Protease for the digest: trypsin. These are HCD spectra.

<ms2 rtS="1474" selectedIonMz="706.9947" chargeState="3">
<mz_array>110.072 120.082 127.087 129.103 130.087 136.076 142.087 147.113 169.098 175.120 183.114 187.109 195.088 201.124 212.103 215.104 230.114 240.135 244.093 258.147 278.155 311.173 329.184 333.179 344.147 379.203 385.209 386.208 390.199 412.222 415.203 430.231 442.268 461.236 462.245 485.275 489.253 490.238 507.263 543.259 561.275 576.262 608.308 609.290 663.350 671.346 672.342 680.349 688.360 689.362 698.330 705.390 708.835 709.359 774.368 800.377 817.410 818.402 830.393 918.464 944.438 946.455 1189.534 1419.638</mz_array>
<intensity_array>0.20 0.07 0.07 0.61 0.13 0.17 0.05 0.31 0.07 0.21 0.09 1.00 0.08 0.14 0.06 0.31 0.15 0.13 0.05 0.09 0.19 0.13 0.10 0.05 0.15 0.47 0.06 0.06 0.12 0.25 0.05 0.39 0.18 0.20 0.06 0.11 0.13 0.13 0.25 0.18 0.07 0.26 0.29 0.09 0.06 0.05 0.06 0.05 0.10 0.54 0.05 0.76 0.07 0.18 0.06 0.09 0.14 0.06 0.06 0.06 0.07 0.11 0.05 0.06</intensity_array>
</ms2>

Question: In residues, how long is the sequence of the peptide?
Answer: 19 residues in total.

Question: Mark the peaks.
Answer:
y1-H2O: 129.103
y1-NH3: 130.087
y1: 147.113
a2: 187.109
b2: 215.104
int(DAG): 244.093
y2-H2O: 258.147
y3: 333.179
b3: 344.147
y4: 390.199
y5: 461.236
y6: 576.262
y7-H2O: 671.346
y14++: 774.368
y8-NH3: 800.377
y8: 817.410
y17-NH3++: 944.438
y9: 946.455
y11: 1189.534
y13: 1419.638

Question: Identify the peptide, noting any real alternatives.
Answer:
1) DVEVEKTENEEQIDAGGEK (very high)

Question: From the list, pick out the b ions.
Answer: b2 and b3.